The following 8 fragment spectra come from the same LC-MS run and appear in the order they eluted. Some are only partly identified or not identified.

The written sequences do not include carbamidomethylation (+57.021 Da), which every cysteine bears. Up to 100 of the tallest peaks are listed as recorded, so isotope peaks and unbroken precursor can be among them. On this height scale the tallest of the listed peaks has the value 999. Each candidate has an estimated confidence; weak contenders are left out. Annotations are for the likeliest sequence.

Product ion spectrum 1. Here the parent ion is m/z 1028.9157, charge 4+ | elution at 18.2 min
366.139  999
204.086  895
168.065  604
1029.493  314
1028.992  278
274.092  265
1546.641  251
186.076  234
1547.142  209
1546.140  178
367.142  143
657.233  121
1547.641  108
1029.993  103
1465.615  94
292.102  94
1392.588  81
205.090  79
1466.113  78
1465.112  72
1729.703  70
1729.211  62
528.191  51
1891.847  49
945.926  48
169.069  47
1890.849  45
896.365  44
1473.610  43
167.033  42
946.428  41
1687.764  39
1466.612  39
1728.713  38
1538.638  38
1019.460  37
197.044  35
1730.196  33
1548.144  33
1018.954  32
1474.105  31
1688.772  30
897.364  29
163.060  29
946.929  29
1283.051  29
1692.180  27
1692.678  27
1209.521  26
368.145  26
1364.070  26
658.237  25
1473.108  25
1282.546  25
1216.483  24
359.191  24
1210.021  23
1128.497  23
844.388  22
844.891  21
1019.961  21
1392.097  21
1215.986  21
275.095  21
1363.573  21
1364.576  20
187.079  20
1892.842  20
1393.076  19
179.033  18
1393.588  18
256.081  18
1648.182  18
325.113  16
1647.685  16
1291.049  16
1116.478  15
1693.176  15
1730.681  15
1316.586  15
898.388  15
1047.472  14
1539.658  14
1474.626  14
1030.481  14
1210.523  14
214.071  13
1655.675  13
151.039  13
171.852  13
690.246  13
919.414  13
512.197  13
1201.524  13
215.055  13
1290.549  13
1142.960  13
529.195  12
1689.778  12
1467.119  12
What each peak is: HexNAc-2H2O (168.065) | HexNAc-2H2O+i (169.069) | HexNAc-H2O (186.076) | HexNAc-H2O+i (187.079) | HexNAc (204.086) | HexNAc+i (205.090) | NeuAc-H2O (274.092) | NeuAc-H2O+i (275.095) | NeuAc (292.102) | y3 (359.191) | HexHexNAc (366.139) | HexHexNAc+i (367.142) | HexHexNAc+2i (368.145) | HexHexNAcFuc (512.197) | Hex2HexNAc (528.191) | Hex2HexNAc+i (529.195) | HexHexNAcNeuAc (657.233) | HexHexNAcNeuAc+i (658.237) | Y0(2+) (844.388) | Y0(2+)+i (844.891) | Y1(2+) (945.926) | Y1(2+)+i (946.428) | Y1(2+)+2i (946.929) | Y1+Fuc(2+) (1018.954) | Y1+Fuc(2+)+i (1019.460) | Y1+Fuc(2+)+2i (1019.961) | Y2(2+) (1047.472) | y10 (1116.478) | Y3(2+) (1128.497) | Y4(2+) (1209.521) | Y4(2+)+i (1210.021) | Y4(2+)+2i (1210.523) | Y5(2+) (1290.549) | Y5(2+)+i (1291.049) | y12 (1316.586) | Y0 (1687.764) | Y0+i (1688.772) | Y0+2i (1689.778) | Y1 (1890.849) | Y1+i (1891.847) | Y1+2i (1892.842)
Candidate: NASVSISHNSCTAPDK + an N-glycan of composition HexNAc5Hex6Fuc1NeuAc1 (+2424.867 Da) (site open)
Confidence: highly likely
Could also be: none in contention

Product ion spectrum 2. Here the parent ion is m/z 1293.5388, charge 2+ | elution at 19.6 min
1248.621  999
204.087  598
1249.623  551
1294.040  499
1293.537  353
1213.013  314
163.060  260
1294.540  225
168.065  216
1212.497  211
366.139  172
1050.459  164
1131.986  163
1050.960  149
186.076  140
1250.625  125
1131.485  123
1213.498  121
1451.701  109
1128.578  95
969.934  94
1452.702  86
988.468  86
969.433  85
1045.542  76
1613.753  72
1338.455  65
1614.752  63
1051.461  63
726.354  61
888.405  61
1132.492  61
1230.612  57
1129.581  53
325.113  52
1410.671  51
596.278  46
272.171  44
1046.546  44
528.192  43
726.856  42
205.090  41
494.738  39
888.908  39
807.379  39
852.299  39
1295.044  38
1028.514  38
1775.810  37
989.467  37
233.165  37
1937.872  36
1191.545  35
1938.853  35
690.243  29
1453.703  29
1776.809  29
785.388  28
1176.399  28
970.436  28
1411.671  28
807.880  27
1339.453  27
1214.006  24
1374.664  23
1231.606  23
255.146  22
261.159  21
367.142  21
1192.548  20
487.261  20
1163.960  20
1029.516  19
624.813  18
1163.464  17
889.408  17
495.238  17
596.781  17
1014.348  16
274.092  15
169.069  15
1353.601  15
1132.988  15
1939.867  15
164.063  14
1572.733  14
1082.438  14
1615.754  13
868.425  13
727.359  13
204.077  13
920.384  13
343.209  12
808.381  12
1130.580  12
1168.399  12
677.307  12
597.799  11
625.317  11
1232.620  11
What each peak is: HexNAc-2H2O (168.065) | HexNAc-2H2O+i (169.069) | HexNAc-H2O (186.076) | HexNAc (204.087) | HexNAc+i (205.090) | a2 (233.165) | y2-NH3 (255.146) | b2 (261.159) | y2 (272.171) | y3 (343.209) | HexHexNAc (366.139) | HexHexNAc+i (367.142) | y5 (487.261) | Hex2HexNAc (528.192) | Y1(2+) (624.813) | Y1(2+)+i (625.317) | Y2(2+) (726.354) | Y2(2+)+i (726.856) | Y2(2+)+2i (727.359) | y8 (785.388) | Y3(2+) (807.379) | Y3(2+)+i (807.880) | Y3(2+)+2i (808.381) | Y4(2+) (888.405) | Y4(2+)+i (888.908) | Y4(2+)+2i (889.408) | Y5(2+) (969.433) | Y5(2+)+i (969.934) | Y5(2+)+2i (970.436) | Y0 (1045.542) | Y0+i (1046.546) | Y1 (1248.621) | Y1+i (1249.623) | Y1+2i (1250.625) | parent(2+) (1293.537) | parent(2+)+i (1294.040) | parent(2+)+2i (1294.540) | parent(2+)+3i (1295.044) | Y2 (1451.701) | Y2+i (1452.702) | Y2+2i (1453.703) | Y3 (1613.753) | Y3+i (1614.752) | Y3+2i (1615.754) | Y4 (1775.810) | Y4+i (1776.809) | Y5 (1937.872)
Candidate: FLPSN(HexNAc2Hex7)GSAPR
Confidence: highly likely
Could also be: none in contention
Elemental formula: C104H168N16O59

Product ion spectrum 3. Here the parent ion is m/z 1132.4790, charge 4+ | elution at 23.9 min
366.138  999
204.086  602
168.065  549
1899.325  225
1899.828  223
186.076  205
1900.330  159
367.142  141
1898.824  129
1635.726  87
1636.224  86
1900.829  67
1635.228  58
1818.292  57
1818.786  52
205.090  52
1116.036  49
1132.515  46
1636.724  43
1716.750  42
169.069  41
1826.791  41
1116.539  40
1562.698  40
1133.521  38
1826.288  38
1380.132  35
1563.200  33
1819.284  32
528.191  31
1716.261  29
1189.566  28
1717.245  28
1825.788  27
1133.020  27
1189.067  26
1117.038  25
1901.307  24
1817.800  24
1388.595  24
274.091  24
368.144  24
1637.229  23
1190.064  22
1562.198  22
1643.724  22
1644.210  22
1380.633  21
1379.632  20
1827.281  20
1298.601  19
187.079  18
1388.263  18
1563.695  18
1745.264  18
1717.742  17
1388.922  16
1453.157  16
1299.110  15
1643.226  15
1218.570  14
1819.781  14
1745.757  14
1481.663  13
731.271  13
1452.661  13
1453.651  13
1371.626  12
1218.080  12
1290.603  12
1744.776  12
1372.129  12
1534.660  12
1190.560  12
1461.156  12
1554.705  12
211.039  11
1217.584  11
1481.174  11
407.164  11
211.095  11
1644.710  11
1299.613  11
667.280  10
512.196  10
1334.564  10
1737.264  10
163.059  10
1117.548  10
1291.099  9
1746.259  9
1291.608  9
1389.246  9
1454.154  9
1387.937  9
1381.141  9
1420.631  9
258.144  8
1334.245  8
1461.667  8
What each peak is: no assignments
Candidate: unidentified

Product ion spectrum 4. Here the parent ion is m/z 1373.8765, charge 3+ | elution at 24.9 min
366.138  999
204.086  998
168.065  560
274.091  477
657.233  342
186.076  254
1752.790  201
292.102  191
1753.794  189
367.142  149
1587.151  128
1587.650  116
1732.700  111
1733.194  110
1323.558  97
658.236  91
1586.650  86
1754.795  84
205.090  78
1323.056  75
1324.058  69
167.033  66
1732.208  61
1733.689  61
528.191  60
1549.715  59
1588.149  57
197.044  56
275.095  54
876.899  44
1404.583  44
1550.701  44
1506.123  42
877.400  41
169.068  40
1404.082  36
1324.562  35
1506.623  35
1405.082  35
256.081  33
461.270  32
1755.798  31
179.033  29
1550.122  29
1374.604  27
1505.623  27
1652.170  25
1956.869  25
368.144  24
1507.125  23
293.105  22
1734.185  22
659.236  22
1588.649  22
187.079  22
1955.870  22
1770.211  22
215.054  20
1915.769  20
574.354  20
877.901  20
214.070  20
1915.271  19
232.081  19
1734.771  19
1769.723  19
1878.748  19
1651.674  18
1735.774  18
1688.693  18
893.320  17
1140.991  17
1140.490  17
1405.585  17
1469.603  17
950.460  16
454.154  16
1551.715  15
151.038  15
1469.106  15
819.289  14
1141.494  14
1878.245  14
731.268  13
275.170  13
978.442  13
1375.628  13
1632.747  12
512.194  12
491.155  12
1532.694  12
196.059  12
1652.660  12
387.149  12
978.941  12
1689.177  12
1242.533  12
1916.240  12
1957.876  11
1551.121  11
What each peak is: HexNAc-2H2O (168.065) | HexNAc-2H2O+i (169.068) | HexNAc-H2O (186.076) | HexNAc-H2O+i (187.079) | HexNAc (204.086) | HexNAc+i (205.090) | NeuAc-H2O (274.091) | NeuAc-H2O+i (275.095) | y2 (275.170) | NeuAc (292.102) | NeuAc+i (293.105) | HexHexNAc (366.138) | HexHexNAc+i (367.142) | HexHexNAc+2i (368.144) | b4 (387.149) | y4 (461.270) | internal NCTD (491.155) | Hex2HexNAc (528.191) | y5 (574.354) | HexHexNAcNeuAc (657.233) | HexHexNAcNeuAc+i (658.236) | HexHexNAcNeuAc+2i (659.236) | Y1(2+) (876.899) | Y1(2+)+i (877.400) | Y1(2+)+2i (877.901) | y8 (950.460) | Y2(2+) (978.442) | Y2(2+)+i (978.941) | Y4(2+) (1140.490) | Y4(2+)+i (1140.991) | Y4(2+)+2i (1141.494) | Y0 (1549.715) | Y1 (1752.790) | Y1+i (1753.794) | Y1+2i (1754.795) | Y1+3i (1755.798) | Y2 (1955.870) | Y2+i (1956.869) | Y2+2i (1957.876)
Candidate: EDAAVNCTDISVQK carrying about 2570 Da of N-glycan of unsettled composition
Confidence: highly likely
Could also be: none in contention

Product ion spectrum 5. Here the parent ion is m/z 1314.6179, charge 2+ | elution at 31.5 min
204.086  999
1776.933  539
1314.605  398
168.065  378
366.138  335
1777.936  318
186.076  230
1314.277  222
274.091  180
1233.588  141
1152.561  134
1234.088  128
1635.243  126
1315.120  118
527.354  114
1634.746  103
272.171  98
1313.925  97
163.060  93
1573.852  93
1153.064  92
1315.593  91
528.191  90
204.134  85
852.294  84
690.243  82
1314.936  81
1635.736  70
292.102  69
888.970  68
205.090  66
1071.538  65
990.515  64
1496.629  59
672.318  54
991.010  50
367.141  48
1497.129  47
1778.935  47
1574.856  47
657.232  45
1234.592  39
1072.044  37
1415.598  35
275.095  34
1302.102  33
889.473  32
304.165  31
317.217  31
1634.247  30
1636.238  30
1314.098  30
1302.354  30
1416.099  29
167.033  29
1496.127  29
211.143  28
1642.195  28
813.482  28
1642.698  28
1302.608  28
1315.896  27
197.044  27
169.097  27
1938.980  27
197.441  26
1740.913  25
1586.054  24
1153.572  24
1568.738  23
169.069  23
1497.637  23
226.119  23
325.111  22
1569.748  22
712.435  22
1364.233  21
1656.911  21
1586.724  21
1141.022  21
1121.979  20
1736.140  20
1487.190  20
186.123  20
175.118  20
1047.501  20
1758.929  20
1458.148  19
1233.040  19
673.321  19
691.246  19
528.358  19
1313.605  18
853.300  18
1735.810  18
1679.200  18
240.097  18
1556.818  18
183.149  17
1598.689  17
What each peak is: HexNAc-2H2O (168.065) | HexNAc-2H2O+i (169.069) | internal PL-CO (183.149) | HexNAc-H2O (186.076) | y2-H2O (186.123) | HexNAc (204.086) | y2 (204.134) | HexNAc+i (205.090) | internal PL (211.143) | internal QP (226.119) | b3 (304.165) | y3 (317.217) | HexHexNAc (366.138) | HexHexNAc+i (367.141) | y5 (527.354) | Hex2HexNAc (528.191) | y5+i (528.358) | y7 (712.435) | y8 (813.482) | Y1(2+) (888.970) | Y1(2+)+i (889.473) | Y2(2+) (990.515) | Y2(2+)+i (991.010) | b10 (1047.501) | Y3(2+) (1071.538) | Y3(2+)+i (1072.044) | Y4(2+) (1152.561) | Y4(2+)+i (1153.064) | Y4(2+)+2i (1153.572) | Y5(2+) (1233.588) | Y5(2+)+i (1234.088) | Y5(2+)+2i (1234.592) | Y0 (1573.852) | Y0+i (1574.856) | Y1 (1776.933) | Y1+i (1777.936) | Y1+2i (1778.935)
Candidate: GVFITNETGQPLIGK with an N-glycan of about 1054 Da, composition not settled
Confidence: highly likely
Could also be: none in contention

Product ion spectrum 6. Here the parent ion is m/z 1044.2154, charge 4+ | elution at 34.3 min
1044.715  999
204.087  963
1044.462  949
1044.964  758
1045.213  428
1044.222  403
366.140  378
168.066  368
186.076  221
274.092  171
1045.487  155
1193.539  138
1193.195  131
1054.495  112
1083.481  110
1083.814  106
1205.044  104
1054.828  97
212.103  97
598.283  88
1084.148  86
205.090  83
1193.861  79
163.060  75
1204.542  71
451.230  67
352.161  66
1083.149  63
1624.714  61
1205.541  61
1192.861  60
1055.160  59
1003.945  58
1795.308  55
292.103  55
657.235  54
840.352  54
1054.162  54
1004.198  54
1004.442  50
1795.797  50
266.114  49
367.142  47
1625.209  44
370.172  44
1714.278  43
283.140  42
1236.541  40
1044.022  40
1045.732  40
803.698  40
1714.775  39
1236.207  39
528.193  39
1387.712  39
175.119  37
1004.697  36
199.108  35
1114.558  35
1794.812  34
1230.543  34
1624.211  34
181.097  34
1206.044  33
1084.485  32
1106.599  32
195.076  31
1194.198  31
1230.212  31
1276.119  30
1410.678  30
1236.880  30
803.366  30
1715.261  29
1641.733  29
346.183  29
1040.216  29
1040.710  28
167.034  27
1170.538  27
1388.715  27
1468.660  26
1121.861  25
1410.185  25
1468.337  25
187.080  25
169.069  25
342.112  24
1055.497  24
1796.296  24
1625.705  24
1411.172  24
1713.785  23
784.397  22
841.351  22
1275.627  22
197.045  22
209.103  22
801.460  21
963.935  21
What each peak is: HexNAc-2H2O (168.066) | HexNAc-2H2O+i (169.069) | y1 (175.119) | HexNAc-H2O (186.076) | HexNAc-H2O+i (187.080) | HexNAc (204.087) | HexNAc+i (205.090) | b2 (209.103) | HexHexNAc (366.140) | HexHexNAc+i (367.142) | b4 (451.230) | Hex2HexNAc (528.193) | b7 (784.397) | Y1(3+) (1054.162) | Y1(3+)+i (1054.495) | Y1(3+)+2i (1054.828) | Y1(3+)+3i (1055.160) | Y2(3+) (1121.861) | b22-NH3(2+) (1170.538) | y17-H2O (1794.812)
Candidate: HAELSFVFLTDGVTGNDSLHESAHSMR, glycosylated (about 1216 Da of glycan, composition uncertain)
Confidence: highly likely
Could also be: none in contention

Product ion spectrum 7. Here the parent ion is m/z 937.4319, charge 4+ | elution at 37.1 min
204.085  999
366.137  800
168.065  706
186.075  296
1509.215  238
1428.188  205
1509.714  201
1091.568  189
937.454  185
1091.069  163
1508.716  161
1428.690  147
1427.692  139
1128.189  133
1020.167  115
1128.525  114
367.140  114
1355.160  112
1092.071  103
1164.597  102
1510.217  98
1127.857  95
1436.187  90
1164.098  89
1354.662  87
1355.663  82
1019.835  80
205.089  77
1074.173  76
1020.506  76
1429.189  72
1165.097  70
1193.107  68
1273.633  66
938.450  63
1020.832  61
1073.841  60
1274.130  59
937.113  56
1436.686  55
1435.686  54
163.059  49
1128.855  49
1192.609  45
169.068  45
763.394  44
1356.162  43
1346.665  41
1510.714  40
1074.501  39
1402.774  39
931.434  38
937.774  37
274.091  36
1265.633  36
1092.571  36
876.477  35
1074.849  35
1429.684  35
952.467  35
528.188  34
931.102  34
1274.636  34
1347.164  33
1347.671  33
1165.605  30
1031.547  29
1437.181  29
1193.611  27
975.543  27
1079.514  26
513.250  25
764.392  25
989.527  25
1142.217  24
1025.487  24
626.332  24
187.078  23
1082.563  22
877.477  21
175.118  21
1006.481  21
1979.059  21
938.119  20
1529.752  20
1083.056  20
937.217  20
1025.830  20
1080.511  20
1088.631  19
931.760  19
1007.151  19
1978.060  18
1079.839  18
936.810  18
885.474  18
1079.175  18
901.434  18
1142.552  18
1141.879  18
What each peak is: HexNAc-2H2O (168.065) | HexNAc-2H2O+i (169.068) | y1 (175.118) | HexNAc-H2O (186.075) | HexNAc-H2O+i (187.078) | HexNAc (204.085) | HexNAc+i (205.089) | HexHexNAc (366.137) | HexHexNAc+i (367.140) | y4 (513.250) | Hex2HexNAc (528.188) | y5 (626.332) | y6 (763.394) | y6+i (764.392) | y7 (876.477) | y7+i (877.477) | y8 (975.543) | Y0(2+) (989.527) | y9 (1088.631) | Y1(2+) (1091.069) | Y1(2+)+i (1091.568) | Y1(2+)+2i (1092.071) | Y1(2+)+3i (1092.571) | Y1+Fuc(2+) (1164.098) | Y1+Fuc(2+)+i (1164.597) | Y1+Fuc(2+)+2i (1165.097) | Y1+Fuc(2+)+3i (1165.605) | Y2(2+) (1192.609) | Y2(2+)+i (1193.107) | Y2(2+)+2i (1193.611) | Y2+Fuc(2+) (1265.633) | Y3(2+) (1273.633) | Y3(2+)+i (1274.130) | Y3(2+)+2i (1274.636) | Y4(2+) (1354.662) | Y4(2+)+i (1355.160) | Y4(2+)+2i (1355.663) | Y4(2+)+3i (1356.162) | y12 (1402.774) | Y5(2+) (1435.686) | Y5(2+)+i (1436.187) | Y5(2+)+2i (1436.686) | Y5(2+)+3i (1437.181) | Y0 (1978.060) | Y0+i (1979.059)
Candidate: NSFNISNLLVLHLSHNR plus an N-glycan near 1769 Da; its composition is open
Confidence: highly likely
Could also be: none in contention

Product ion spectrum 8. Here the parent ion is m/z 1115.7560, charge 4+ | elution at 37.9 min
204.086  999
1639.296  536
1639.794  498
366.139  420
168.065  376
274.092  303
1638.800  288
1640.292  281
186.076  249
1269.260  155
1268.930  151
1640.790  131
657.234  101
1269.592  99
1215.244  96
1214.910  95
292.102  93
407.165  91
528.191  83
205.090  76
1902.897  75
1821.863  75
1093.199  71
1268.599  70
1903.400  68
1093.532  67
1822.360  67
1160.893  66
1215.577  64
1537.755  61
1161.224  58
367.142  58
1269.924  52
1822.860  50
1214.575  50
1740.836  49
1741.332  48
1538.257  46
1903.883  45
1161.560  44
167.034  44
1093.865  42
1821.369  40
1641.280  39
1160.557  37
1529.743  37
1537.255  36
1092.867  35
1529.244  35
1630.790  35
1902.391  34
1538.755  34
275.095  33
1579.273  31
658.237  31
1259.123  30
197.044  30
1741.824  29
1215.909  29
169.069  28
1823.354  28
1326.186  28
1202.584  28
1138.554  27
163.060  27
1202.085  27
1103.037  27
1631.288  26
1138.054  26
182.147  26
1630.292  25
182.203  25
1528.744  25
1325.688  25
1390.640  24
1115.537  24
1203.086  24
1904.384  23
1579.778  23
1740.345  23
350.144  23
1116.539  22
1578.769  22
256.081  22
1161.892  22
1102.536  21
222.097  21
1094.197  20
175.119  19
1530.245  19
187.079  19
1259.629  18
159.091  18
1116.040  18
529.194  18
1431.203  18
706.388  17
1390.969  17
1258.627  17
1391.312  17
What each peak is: immonium W (159.091) | HexNAc-2H2O (168.065) | HexNAc-2H2O+i (169.069) | y1 (175.119) | HexNAc-H2O (186.076) | HexNAc-H2O+i (187.079) | HexNAc (204.086) | HexNAc+i (205.090) | NeuAc-H2O (274.092) | NeuAc-H2O+i (275.095) | NeuAc (292.102) | HexHexNAc (366.139) | HexHexNAc+i (367.142) | Hex2HexNAc (528.191) | Hex2HexNAc+i (529.194) | HexHexNAcNeuAc (657.234) | HexHexNAcNeuAc+i (658.237) | y6 (706.388) | Y1(3+) (1092.867) | Y1(3+)+i (1093.199) | Y1(3+)+2i (1093.532) | Y1(3+)+3i (1093.865) | y20(2+) (1102.536) | y20(2+)+i (1103.037) | y21(2+) (1138.054) | y21(2+)+i (1138.554) | Y2(3+) (1160.557) | Y2(3+)+i (1160.893) | Y2(3+)+2i (1161.224) | Y2(3+)+3i (1161.560) | y22(2+) (1202.085) | y22(2+)+i (1202.584) | y22(2+)+2i (1203.086) | Y3(3+) (1214.575) | Y3(3+)+i (1214.910) | Y3(3+)+2i (1215.244) | Y3(3+)+3i (1215.577) | y23(2+) (1258.627) | y23(2+)+i (1259.123) | y23(2+)+2i (1259.629) | Y4(3+) (1268.599) | Y4(3+)+i (1268.930) | Y4(3+)+2i (1269.260) | Y4(3+)+3i (1269.592) | Y0(2+) (1537.255) | Y0(2+)+i (1537.755) | Y0(2+)+2i (1538.257) | Y0(2+)+3i (1538.755) | Y1(2+) (1638.800) | Y1(2+)+i (1639.296) | Y1(2+)+2i (1639.794) | Y1(2+)+3i (1640.292) | Y2(2+) (1740.345) | Y2(2+)+i (1740.836) | Y2(2+)+2i (1741.332) | Y2(2+)+3i (1741.824) | Y3(2+) (1821.369) | Y3(2+)+i (1821.863) | Y3(2+)+2i (1822.360) | Y3(2+)+3i (1822.860) | Y4(2+) (1902.391) | Y4(2+)+i (1902.897) | Y4(2+)+2i (1903.400)
Candidate: VN(HexNAc3Hex3NeuAc1)GTWLQAGVVSWGEGCAQPNRPGIYTR
Confidence: highly likely
Could also be: none in contention
Elemental formula: C188H291N45O78S

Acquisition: Proteolysis was carried out with trypsin. Fragmentation | HCD.